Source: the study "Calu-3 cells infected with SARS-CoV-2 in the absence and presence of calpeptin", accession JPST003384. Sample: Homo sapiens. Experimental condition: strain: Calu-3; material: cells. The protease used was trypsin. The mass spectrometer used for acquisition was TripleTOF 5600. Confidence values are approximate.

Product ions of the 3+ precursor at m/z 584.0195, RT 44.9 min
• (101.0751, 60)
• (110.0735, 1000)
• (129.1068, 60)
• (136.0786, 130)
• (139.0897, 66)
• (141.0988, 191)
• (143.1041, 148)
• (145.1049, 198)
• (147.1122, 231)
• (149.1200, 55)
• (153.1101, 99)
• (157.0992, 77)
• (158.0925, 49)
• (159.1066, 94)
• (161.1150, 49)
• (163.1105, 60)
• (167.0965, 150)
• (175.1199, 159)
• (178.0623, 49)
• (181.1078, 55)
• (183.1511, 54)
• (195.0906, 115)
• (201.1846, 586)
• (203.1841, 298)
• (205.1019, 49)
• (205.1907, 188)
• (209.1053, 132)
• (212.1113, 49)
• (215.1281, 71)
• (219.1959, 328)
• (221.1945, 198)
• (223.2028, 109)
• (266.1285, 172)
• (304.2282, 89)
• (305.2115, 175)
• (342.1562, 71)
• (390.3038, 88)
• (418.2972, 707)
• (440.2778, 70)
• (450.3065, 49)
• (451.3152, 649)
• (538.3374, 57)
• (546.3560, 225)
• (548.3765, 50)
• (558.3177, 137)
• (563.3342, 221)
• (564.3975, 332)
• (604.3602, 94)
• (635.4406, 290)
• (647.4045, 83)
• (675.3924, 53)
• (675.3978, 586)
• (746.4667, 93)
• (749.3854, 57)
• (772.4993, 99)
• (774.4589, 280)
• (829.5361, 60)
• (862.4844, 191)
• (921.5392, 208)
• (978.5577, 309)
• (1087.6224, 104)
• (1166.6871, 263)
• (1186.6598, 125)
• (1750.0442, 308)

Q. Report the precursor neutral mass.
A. Evaluating 3 × (m/z − 1.00728) gives 1749.037 Da.

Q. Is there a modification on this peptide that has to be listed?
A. Yes. What should be reported: an iTRAQ 8-plex tag on the N-terminus and an iTRAQ 8-plex tag on K10.

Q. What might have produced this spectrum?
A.
1. (+304.21)-LQEVFGHAIK(+304.21), 99%

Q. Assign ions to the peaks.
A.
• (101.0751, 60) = ?
• (110.0735, 1000) = Imm-H
• (129.1068, 60) = ?
• (136.0786, 130) = ?
• (139.0897, 66) = ?
• (141.0988, 191) = ?
• (143.1041, 148) = ?
• (145.1049, 198) = ?
• (147.1122, 231) = ?
• (149.1200, 55) = ?
• (153.1101, 99) = ?
• (157.0992, 77) = ?
• (158.0925, 49) = ?
• (159.1066, 94) = ?
• (161.1150, 49) = ?
• (163.1105, 60) = ?
• (167.0965, 150) = ?
• (175.1199, 159) = ?
• (178.0623, 49) = ?
• (181.1078, 55) = internal HA-CO
• (183.1511, 54) = ?
• (195.0906, 115) = ?
• (201.1846, 586) = ?
• (203.1841, 298) = ?
• (205.1019, 49) = ?
• (205.1907, 188) = ?
• (209.1053, 132) = internal HA
• (212.1113, 49) = ?
• (215.1281, 71) = ?
• (219.1959, 328) = ?
• (221.1945, 198) = ?
• (223.2028, 109) = ?
• (266.1285, 172) = ?
• (304.2282, 89) = ?
• (305.2115, 175) = tag ion
• (342.1562, 71) = internal FGH
• (390.3038, 88) = a1
• (418.2972, 707) = b1
• (440.2778, 70) = ?
• (450.3065, 49) = ?
• (451.3152, 649) = y1
• (538.3374, 57) = y7++
• (546.3560, 225) = b2
• (548.3765, 50) = ?
• (558.3177, 137) = b7++
• (563.3342, 221) = ?
• (564.3975, 332) = y2
• (604.3602, 94) = ?
• (635.4406, 290) = y3
• (647.4045, 83) = a3
• (675.3924, 53) = ?
• (675.3978, 586) = b3
• (746.4667, 93) = ?
• (749.3854, 57) = ?
• (772.4993, 99) = y4
• (774.4589, 280) = b4
• (829.5361, 60) = y5
• (862.4844, 191) = ?
• (921.5392, 208) = b5
• (978.5577, 309) = b6
• (1087.6224, 104) = ?
• (1166.6871, 263) = ?
• (1186.6598, 125) = b8
• (1750.0442, 308) = p

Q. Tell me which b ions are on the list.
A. b1, b2, b3, b4, b5, b6, b7 and b8.